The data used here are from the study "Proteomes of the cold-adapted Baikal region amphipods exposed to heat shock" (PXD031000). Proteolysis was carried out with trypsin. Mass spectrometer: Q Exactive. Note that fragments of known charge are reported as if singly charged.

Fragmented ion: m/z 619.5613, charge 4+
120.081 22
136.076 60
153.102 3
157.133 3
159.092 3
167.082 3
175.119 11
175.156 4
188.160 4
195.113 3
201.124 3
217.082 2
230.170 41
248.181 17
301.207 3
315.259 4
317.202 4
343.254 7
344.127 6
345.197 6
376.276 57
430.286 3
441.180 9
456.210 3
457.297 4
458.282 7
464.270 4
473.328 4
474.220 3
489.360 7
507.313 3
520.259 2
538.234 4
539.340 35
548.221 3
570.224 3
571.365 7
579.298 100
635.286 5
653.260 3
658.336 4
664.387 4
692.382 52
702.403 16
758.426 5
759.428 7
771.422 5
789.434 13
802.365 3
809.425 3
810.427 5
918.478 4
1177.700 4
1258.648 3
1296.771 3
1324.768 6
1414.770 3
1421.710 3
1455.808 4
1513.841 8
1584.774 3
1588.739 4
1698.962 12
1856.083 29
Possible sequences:
1. (tmt)-SFDIPPPPMEESSEYYK(tmt) as its M+1 isotope - 99%
Modified residues: a TMT 6/10/11-plex tag on the N-terminus and a TMT 6/10/11-plex tag on K17; Chemical formula: C108[13C]8H170N20[15N]2O35S; Monoisotopic mass: 2473.2129 Da; Explained intensity: 63%; Bond coverage: 10 of 16
Assignments: 376.276 y1, 539.340 y2, 702.403 y3, 918.478 y5, 1588.739 y11, 317.202 b1, 464.270 b2, 579.298 b3, 692.382 b4, 789.434 b5, 771.422 b5-H2O, 664.387 a4, 195.113 internal PP, 217.082 internal ES, 520.259 internal PPPPM, 120.081 immonium F, 136.076 immonium Y, 230.170 tag ion